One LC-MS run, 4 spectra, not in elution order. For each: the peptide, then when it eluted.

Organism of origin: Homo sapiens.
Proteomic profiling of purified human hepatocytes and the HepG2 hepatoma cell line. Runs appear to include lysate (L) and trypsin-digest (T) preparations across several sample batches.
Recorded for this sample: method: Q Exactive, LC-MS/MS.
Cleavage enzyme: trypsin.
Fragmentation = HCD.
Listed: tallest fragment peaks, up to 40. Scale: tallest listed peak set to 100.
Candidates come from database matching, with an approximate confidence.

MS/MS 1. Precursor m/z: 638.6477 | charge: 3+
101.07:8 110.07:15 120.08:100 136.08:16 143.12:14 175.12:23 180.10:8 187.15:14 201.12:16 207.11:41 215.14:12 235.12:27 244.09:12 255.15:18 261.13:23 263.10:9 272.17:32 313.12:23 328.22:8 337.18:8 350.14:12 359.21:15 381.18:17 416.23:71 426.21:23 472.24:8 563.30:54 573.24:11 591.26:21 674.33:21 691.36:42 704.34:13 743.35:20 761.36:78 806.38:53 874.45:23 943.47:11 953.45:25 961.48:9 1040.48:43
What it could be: {"PHSGPDLGISFDQFGSPR": "98%"}
Assigned peaks: 120.08 -> immonium F; 761.36 -> b8+; 416.23 -> y4+; 563.30 -> y5+; 806.38 -> y7+; 1040.48 -> y9+; 691.36 -> y6+; 272.17 -> y2+; 235.12 -> b2+; 953.45 -> y8+; 175.12 -> y1+; 874.45 -> b9+; 591.26 -> b6+; 674.33 -> y6-NH3+; 743.35 -> b8-H2O+; 255.15 -> y2-NH3+; 381.18 -> b8++; 201.12 -> internal IS; 110.07 -> immonium H; 359.21 -> y3+; 704.34 -> b7+; 350.14 -> internal SFD; 244.09 -> internal DQ; 943.47 -> b10-H2O+; 573.24 -> b6-H2O+; 961.48 -> b10+; 263.10 -> internal FD; 101.07 -> immonium Q; 337.18 -> y6-H2O++; 472.24 -> b10-H2O++
Eluted at 129.0 min

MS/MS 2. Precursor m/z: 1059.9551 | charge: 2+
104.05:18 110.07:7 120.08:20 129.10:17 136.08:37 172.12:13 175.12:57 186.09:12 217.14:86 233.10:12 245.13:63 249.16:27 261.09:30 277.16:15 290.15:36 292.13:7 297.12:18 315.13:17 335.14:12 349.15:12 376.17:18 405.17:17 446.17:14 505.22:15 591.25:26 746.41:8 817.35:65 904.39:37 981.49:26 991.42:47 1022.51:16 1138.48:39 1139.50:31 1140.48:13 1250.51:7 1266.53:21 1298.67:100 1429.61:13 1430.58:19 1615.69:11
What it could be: {"MIMEGQYQFSSPEWDDR": "99%"}
Assigned peaks: 217.14 -> a2+; 817.35 -> y6+; 245.13 -> b2+; 175.12 -> y1+; 991.42 -> y8+; 1138.48 -> y9+; 904.39 -> y7+; 136.08 -> immonium Y; 290.15 -> y2+; 261.09 -> internal ME; 591.25 -> y4+; 120.08 -> immonium F; 104.05 -> immonium M; 297.12 -> internal EGQ-H2O; 376.17 -> b3+; 405.17 -> y3+; 315.13 -> internal EGQ; 505.22 -> b4+; 446.17 -> internal MEGQ; 1429.61 -> y11+; 349.15 -> internal GQY; 233.10 -> internal ME-CO; 186.09 -> internal GQ; 292.13 -> internal QY
Eluted at 139.8 min

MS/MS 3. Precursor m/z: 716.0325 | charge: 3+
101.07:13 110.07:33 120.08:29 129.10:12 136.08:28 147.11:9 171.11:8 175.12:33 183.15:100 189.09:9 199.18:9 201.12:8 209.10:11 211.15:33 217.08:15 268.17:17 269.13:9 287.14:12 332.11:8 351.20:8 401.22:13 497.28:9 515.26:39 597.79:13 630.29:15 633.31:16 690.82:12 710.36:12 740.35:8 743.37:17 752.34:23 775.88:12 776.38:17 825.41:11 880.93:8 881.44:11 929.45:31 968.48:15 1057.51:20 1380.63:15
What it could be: {"PLGTQVAVN[+0.9840]AHQWLDNPER": "99%"}
Assigned peaks: 183.15 -> a2+; 515.26 -> y4+; 175.12 -> y1+; 110.07 -> immonium H; 211.15 -> b2+; 929.45 -> y7+; 1057.51 -> y8+; 268.17 -> b3+; 776.38 -> y13++ 13C; 743.37 -> y6+; 633.31 -> y10++; 968.48 -> y17++; 1380.63 -> y11+; 630.29 -> y5+; 401.22 -> y3+; 597.79 -> y9++; 101.07 -> immonium Q; 710.36 -> parent-NH3+++; 690.82 -> y11++; 775.88 -> y13++; 287.14 -> y2-NH3+; 209.10 -> internal AH; 881.44 -> y15-NH3++ 13C; 825.41 -> y14++; 497.28 -> b5+; 740.35 -> y12++; 880.93 -> y15-NH3++; 171.11 -> internal LG; 351.20 -> b4-H2O+
Eluted at 124.9 min

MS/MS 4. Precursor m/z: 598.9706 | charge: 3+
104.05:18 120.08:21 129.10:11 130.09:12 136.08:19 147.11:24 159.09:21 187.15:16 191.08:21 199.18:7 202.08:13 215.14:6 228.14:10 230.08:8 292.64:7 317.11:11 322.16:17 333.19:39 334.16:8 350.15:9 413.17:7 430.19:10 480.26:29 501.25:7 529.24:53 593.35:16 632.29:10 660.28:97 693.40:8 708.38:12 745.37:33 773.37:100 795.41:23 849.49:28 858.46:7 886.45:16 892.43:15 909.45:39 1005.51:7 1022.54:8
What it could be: {"NREEMLLNSDIFWK": "99%"}
Assigned peaks: 773.37 -> b6+; 660.28 -> b5+; 529.24 -> b4+; 909.45 -> y7+; 333.19 -> y2+; 745.37 -> a6+; 480.26 -> y3+; 147.11 -> y1+; 795.41 -> y6+; 159.09 -> immonium W; 120.08 -> immonium F; 104.05 -> immonium M; 886.45 -> b7+; 593.35 -> y4+; 892.43 -> y7-NH3+; 202.08 -> internal NS; 130.09 -> y1-NH3+; 708.38 -> y5+; 129.10 -> y1-H2O+; 317.11 -> internal NSD; 632.29 -> a5+; 228.14 -> internal LN; 430.19 -> internal LNSD; 1022.54 -> y8+; 334.16 -> internal FW; 501.25 -> a4+; 858.46 -> a7+; 1005.51 -> y8-NH3+
Eluted at 148.7 min